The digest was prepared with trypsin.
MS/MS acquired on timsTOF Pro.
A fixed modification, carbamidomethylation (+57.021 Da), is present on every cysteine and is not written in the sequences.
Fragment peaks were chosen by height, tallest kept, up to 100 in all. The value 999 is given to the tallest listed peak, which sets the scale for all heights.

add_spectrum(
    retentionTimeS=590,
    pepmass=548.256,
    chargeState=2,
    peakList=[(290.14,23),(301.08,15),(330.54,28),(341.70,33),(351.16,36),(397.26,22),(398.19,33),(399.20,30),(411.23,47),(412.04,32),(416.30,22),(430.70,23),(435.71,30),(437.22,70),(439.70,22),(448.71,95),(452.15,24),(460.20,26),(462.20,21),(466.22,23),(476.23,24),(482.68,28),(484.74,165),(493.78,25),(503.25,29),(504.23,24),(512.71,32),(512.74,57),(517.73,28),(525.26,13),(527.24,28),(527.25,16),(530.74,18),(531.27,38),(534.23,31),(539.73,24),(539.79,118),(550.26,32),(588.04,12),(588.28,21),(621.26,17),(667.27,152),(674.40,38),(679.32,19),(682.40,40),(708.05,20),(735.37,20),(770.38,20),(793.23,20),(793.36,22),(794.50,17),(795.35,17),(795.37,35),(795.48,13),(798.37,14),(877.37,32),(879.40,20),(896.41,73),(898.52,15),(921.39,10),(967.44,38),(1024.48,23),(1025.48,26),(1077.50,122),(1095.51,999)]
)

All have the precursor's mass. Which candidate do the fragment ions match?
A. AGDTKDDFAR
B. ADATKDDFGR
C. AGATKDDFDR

Candidate C, AGATKDDFDR. Matches (b and y ions) = 4 for A, 3 for B and 11 for C.

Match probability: 0.99
Assignments:
m/z 1095.51: parent
m/z 667.27: y5
m/z 448.71: y7^2+
m/z 896.41: y7
m/z 437.22: y3
m/z 512.74: y9^2+
m/z 411.23: b5-H2O
m/z 967.44: y8
m/z 398.19: y6^2+
m/z 534.23: y4-H2O
m/z 527.24: b6-NH3
m/z 1025.48: y9 iso1
m/z 504.23: y9-NH3^2+
m/z 1024.48: y9
m/z 290.14: y2
m/z 439.70: y7-H2O^2+
m/z 879.40: y7-NH3
m/z 795.35: y6
m/z 921.39: b9